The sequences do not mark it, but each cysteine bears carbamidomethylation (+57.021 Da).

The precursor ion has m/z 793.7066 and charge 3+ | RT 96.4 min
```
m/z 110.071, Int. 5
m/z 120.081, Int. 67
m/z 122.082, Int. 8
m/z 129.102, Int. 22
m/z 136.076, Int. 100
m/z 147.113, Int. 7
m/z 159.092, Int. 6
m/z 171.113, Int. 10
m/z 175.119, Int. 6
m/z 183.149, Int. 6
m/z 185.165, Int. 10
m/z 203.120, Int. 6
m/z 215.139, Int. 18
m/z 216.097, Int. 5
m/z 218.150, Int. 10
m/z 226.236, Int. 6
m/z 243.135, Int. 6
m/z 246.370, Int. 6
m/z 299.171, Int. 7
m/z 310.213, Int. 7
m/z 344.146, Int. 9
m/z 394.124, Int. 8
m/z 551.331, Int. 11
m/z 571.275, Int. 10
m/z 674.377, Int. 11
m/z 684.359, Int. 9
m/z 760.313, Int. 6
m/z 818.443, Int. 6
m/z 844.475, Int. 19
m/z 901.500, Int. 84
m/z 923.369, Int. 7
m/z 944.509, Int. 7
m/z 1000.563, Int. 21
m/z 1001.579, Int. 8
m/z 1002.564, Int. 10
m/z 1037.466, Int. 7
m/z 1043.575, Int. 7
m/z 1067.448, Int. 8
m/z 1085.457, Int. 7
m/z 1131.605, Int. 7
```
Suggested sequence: YDDLSEQSFYMVGGIDEVIAK
Confidence in the match: 90%
PTMs: none; Molecular formula: C106H159N23O37S; Calculated monoisotopic mass: 2378.0988 Da; Error: -0.3 ppm; Matched intensity: 66%; Cleavages seen: 8 of 20; Source protein: ATP synthase subunit beta (A0A3Q7FVP3); Location: 544-564; Stretches of unproven order: Y1-D3, L4-Y10, G14-I15, D16-I19
Labelled peaks:
120.081: F immonium
129.102: y1-18
136.076: Y immonium
147.113: y1
171.113: internal GI
216.097: internal QS
218.150: y2
344.146: internal DDL
394.124: b3
674.377: y6
844.475: y8
901.500: y9
1000.563: y10
1131.605: y11

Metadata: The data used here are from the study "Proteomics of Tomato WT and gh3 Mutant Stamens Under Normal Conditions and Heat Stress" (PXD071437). The sample derives from Solanum lycopersicum. Experimental condition: strain: Micro-Tom; material: stamens from 10 mm floral buds. Proteins were proteolysed with trypsin. Acquired on Q Exactive.